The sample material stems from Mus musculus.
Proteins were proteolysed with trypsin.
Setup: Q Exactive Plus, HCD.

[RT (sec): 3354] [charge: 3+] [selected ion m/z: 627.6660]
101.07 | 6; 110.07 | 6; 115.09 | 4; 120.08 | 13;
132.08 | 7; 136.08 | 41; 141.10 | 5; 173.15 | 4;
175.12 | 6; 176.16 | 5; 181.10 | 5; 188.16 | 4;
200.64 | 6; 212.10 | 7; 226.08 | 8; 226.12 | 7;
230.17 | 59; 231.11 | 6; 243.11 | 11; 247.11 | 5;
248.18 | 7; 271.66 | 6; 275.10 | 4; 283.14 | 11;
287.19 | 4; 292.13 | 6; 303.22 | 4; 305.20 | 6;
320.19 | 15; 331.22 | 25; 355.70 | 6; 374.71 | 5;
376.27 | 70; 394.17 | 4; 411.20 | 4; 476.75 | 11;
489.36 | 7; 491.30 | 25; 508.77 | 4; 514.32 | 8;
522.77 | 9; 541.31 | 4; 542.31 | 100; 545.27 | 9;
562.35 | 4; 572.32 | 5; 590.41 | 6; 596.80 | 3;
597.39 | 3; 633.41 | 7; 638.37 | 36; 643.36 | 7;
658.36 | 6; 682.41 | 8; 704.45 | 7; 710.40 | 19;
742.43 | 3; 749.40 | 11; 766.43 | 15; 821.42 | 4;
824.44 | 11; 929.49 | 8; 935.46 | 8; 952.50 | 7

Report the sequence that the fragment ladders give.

A neutral mass of 1879.976 Da follows from the precursor at m/z 627.6660 with charge 3+.

y ions, from the C-terminus, starting at water plus a proton (19.018):
y1 376.27: +357.25 = K(+229.16)
y2 491.30: +115.03 = D
y3 638.37: +147.07 = F
y4 766.43: +128.06 = Q
y5 929.49: +163.06 = Y
Intact peptide (MH+) less the final y ion: 951.49 = residues left unassigned

b ladder from the N-terminus, baseline proton = 1.007:
b1 331.22: +330.21 = T with the terminal +229.16
b3 542.31: +211.09 = maybe N + P; order not shown
b5 710.40: +168.09 = maybe A + P; order not shown
b6 824.44: +114.04 = N
b7 952.50: +128.06 = Q

Partial sequence: (+229.16)-T{211.09}{168.09}NQYQFDK(+229.16).

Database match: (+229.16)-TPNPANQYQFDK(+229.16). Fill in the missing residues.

The gap of 211.09 is PN, calculated 211.096.
The gap of 168.09 is PA, calculated 168.090.
Its calculated mass is 1879.983 Da, and the precursor gives 1879.976.

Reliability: secure
Peak assignments: 376.27 -> y1, 491.30 -> y2, 638.37 -> y3, 766.43 -> y4, 929.49 -> y5, 331.22 -> b1, 542.31 -> b3, 710.40 -> b5, 824.44 -> b6, 952.50 -> b7, 749.40 -> y4-NH3, 374.71 -> y4-H2O^2, 303.22 -> a1, 514.32 -> a3, 682.41 -> a5, 212.10 -> int PN, 243.11 -> int NQ, 283.14 -> int NPA, 292.13 -> int QY, 411.20 -> int PANQ, 101.07 -> imm Q, 120.08 -> imm F, 136.08 -> imm Y, 230.17 -> intact tag